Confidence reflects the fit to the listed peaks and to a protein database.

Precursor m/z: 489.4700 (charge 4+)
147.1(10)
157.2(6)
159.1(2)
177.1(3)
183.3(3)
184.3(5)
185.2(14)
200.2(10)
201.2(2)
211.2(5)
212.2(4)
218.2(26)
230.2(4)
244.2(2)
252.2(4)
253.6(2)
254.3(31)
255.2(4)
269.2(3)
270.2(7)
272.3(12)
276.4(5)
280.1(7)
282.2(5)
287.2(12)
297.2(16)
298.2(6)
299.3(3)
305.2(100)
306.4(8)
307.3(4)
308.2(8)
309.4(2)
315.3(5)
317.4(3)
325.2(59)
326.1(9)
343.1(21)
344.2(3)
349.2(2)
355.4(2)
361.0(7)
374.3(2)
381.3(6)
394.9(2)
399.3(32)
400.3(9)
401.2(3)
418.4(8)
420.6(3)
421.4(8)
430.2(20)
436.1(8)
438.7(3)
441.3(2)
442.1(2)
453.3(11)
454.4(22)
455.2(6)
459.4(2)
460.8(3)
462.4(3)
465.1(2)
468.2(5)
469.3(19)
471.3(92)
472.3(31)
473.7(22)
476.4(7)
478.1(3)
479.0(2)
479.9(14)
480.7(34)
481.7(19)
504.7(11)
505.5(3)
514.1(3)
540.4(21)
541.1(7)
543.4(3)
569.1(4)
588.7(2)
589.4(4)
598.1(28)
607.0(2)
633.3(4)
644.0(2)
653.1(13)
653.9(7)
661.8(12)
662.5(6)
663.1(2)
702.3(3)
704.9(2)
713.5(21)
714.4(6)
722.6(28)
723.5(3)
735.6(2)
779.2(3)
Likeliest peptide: HNFSM[Oxidation]QDATHGNSISHR
ID confidence: very high
Other possibilities: none found
Elemental formula: C79H119N29O28S; Backbone bonds with an ion: 7 of 16; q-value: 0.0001; Observed mass: 1953.851 Da; Stretches of unproven order: H1-N2, F3-M5, A8-T9, H10-G11, N12-S13, I14-R17
Annotation: 200.2 (b3 2+ or y3 2+); 252.2 (b2); 399.3 (y3 or b3); 454.4 (y8 2+); 469.3 (b4-NH3); 540.4 (y10 2+); 598.1 (y11 2+); 633.3 (b5); 653.1 (y12-H2O 2+); 661.8 (y12 2+); 713.5 (y6); 714.4 (y6 13C); 722.6 (b13 2+)

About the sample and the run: Organisms in this study: Bathymodiolus thermophilus and Bathymodiolus azoricus. The sample: material: gill tissue. The protease used was trypsin. The fragment scans are low resolution (about ±0.5 m/z).